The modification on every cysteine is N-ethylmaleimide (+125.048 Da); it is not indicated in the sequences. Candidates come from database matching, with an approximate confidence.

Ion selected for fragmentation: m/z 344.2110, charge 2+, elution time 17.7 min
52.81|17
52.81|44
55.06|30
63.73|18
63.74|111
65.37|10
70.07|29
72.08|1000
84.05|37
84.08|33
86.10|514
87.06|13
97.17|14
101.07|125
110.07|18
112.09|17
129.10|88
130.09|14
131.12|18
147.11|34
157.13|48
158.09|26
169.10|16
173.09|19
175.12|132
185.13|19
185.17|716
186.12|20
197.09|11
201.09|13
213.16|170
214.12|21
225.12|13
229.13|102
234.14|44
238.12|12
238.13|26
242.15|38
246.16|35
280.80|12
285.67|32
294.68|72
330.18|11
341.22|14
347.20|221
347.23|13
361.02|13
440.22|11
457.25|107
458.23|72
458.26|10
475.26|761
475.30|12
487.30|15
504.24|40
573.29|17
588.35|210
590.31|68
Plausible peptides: {"VIVSGGR": "35%"}
Neutral mass: 686.407 Da
Annotation: 72.08: imm. V, 86.10: imm. L/I, 112.09: imm. R-NH3, 158.09: y1-NH3, 175.12: y1, 185.17: a2, 213.16: b2, 229.13: y5-H2O^2, 238.13: y5^2, 285.67: y6-H2O^2, 294.68: y6^2, 457.25: y5-H2O, 458.23: y5-NH3, 475.26: y5, 588.35: y6

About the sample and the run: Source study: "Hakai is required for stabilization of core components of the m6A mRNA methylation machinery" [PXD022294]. The biological material was derived from Drosophila melanogaster. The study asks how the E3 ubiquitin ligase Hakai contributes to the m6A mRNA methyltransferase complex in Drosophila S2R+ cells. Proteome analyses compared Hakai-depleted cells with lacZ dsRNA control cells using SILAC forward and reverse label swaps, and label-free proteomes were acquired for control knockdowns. Sample details: strain: S2R+; material: cells; genotype: control knockdown (lacZ dsRNA). Peptides were produced with trypsin as the protease. The mass spectrometer used was Q Exactive Plus, with HCD as the fragmentation method.